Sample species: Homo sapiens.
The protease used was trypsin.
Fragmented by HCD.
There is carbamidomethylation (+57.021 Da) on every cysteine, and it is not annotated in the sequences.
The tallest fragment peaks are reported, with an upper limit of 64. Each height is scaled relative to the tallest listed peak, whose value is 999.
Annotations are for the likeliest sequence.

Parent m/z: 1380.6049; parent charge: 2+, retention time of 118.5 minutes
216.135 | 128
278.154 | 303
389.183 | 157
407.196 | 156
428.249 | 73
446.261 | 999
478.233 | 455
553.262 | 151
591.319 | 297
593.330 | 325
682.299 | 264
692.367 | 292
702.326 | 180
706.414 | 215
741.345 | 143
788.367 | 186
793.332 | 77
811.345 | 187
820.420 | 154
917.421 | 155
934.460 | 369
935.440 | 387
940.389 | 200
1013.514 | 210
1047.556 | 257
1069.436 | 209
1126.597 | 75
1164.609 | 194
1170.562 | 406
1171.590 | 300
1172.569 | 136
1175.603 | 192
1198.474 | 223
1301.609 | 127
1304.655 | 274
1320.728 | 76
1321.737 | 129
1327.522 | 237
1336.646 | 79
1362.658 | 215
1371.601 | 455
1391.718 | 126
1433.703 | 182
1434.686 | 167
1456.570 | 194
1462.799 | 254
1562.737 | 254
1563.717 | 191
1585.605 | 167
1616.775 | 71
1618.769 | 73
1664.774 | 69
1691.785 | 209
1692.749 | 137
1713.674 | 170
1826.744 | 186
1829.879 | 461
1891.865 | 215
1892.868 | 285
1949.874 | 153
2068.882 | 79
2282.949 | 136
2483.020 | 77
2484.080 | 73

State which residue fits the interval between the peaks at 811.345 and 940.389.
The gap equals 129.044 and corresponds to glutamate (E), which has a residue mass of 129.043.

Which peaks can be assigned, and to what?
216.135 -> internal-SK, 278.154 -> y2+, 389.183 -> y3-H2O+, 407.196 -> y3+, 478.233 -> y4+, 553.262 -> b5+, 591.319 -> y5+, 682.299 -> b6+, 692.367 -> y6+, 793.332 -> b7-H2O+, 811.345 -> b7+, 820.420 -> y7+, 934.460 -> y8+, 940.389 -> b8+, 1047.556 -> y9+, 1069.436 -> b9+, 1175.603 -> y10+, 1198.474 -> b10+, 1304.655 -> y11+, 1327.522 -> b11+, 1371.601 -> parent-H2O++, 1433.703 -> y12+, 1456.570 -> b12+, 1562.737 -> y13+, 1585.605 -> b13+, 1691.785 -> y14+, 1713.674 -> b14+, 1826.744 -> b15+, 1949.874 -> y16+, 2282.949 -> b19+

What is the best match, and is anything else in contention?
  (-17.03)-QPSKEEEEEEEEEQLNQTLAEMK (0.99)